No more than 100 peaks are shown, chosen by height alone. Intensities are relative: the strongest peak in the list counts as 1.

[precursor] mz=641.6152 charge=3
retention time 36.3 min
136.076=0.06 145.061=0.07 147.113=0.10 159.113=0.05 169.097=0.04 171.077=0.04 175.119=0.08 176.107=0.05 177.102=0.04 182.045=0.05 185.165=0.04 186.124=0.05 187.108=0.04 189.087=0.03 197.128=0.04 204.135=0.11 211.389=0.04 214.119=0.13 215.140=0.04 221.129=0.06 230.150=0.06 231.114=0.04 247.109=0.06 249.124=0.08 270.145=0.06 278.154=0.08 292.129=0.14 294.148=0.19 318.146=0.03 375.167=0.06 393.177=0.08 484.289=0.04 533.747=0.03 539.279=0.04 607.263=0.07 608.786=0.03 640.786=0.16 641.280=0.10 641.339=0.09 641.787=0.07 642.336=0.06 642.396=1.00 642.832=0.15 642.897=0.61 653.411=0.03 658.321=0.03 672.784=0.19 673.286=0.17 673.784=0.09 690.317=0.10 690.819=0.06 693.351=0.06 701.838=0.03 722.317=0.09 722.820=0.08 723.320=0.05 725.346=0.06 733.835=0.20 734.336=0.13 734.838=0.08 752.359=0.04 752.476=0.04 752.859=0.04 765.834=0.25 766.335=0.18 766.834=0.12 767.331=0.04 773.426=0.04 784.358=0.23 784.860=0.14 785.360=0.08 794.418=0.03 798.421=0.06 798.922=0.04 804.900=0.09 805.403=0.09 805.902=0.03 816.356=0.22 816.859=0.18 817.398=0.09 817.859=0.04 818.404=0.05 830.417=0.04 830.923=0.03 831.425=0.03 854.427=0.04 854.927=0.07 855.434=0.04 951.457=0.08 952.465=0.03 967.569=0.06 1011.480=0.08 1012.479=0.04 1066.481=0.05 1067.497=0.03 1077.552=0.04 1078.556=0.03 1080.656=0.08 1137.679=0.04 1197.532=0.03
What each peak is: y1 +K (147.113), y2 +M[Oxidation] (294.148), y8 (951.457), y9 +D (1066.481), y9^2+ (533.747), y10^2+ +M[Oxidation] (607.263), y11^2+ +M (672.784), y12^2+ +V (722.317), y13^2+ +S (765.834), y14^2+ +T (816.356), b2 +SG (145.061), b3 +F (292.129), b4 +T (393.177), y2-CH4SO (230.150), y11-CH4SO^2+ (640.786), y12-CH4SO^2+ (690.317), y13-CH4SO^2+ (733.835), y14-CH4SO^2+ (784.358), b4-H2O (375.167), internal SVM (318.146), y11^2+ 13C (673.286), y11^2+ 13C2 (673.784), y12-CH4SO^2+ 13C (690.819), y12^2+ 13C (722.820), y12^2+ 13C2 (723.320), y13-CH4SO^2+ 13C (734.336), y13-CH4SO^2+ 13C2 (734.838), y13^2+ 13C (766.335), y13^2+ 13C2 (766.834), y13^2+ 13C3 (767.331), y14-CH4SO^2+ 13C (784.860), y14-CH4SO^2+ 13C2 (785.360), y14^2+ 13C (816.859), y8 13C (952.465)
Best candidate: SGFTSVMM[Oxidation]DGSLREDM[Oxidation]K [fairly confident]
Elemental formula: C77H127N21O30S3
Precursor error: +0.9 ppm
Share of listed intensity explained: 43%
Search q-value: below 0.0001
Residues whose order the peaks leave open: S1-G2, G10-D15
Further peaks fit a co-eluting peptide: GRLNVLVNTLGK (2+), giving y2 (204.135), b6 (653.411), b7 (752.476), b9 (967.569), b10 (1080.656), b11 (1137.679)

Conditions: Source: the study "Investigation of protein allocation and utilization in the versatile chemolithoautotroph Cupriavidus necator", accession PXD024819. The sample under study is from Cupriavidus necator H16. Sample conditions: strain: H16 (DSM 428); genome: GCA_000009285.2; material: whole cells; setting: chemostat steady state; medium: minimal medium, ammonium limitation (fructose carbon source); dilution rate: 0.20 per hour. The peptides come from proteins digested with trypsin. Fragment spectra were generated by HCD and measured on Q Exactive HF.